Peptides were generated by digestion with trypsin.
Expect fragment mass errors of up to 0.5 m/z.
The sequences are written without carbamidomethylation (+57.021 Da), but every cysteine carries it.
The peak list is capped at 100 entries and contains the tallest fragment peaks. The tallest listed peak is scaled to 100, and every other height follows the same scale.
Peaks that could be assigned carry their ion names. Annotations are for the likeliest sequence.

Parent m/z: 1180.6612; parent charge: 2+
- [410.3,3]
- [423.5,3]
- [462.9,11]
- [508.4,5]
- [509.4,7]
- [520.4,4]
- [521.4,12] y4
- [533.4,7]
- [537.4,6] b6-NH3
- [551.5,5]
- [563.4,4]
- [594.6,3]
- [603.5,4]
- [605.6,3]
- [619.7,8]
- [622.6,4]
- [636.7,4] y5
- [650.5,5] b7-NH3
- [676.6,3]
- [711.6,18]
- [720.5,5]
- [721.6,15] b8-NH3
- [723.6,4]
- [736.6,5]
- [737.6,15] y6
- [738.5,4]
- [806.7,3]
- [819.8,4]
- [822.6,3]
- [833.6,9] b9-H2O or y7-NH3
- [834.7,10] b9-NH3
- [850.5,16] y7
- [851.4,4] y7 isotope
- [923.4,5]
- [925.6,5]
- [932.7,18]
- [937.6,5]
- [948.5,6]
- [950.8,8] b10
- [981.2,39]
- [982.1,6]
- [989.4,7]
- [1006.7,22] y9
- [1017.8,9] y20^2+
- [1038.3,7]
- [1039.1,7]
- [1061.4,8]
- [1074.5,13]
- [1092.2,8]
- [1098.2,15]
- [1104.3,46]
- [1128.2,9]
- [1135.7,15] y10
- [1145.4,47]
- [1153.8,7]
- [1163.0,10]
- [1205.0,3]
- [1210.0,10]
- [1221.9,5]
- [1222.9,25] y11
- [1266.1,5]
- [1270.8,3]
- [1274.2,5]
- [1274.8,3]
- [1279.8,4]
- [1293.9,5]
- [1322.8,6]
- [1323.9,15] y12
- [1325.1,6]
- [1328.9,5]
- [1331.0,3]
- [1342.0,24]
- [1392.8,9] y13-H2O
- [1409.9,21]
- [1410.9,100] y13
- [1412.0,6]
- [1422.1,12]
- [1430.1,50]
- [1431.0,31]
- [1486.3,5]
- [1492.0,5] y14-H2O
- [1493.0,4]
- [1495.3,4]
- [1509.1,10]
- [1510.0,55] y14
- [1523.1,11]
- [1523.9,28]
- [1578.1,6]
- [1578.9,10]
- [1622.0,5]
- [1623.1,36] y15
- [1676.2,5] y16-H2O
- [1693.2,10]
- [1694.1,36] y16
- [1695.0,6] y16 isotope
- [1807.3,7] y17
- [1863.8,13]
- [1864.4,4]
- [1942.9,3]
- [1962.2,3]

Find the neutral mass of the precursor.
2359.308 Da, the result of (m/z minus 1.00728) times 2.

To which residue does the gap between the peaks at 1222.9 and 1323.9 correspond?
Here the gap is 101.0, a match for threonine (T) with its residue mass of 101.0.

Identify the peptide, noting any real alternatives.
VLNGLGIALVSTSEGVITDK(+8.01)EAR(+10.01) (99%)

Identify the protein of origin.
Small ribosomal subunit protein uS8 (rpsH, A6QJ78), residues 97 to 119.

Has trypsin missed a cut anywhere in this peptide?
None were missed.

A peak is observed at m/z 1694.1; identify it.
It is y16 at m/z 1694.1: the last 16 residues (ALVSTSEGVITDKEAR), charge 1+.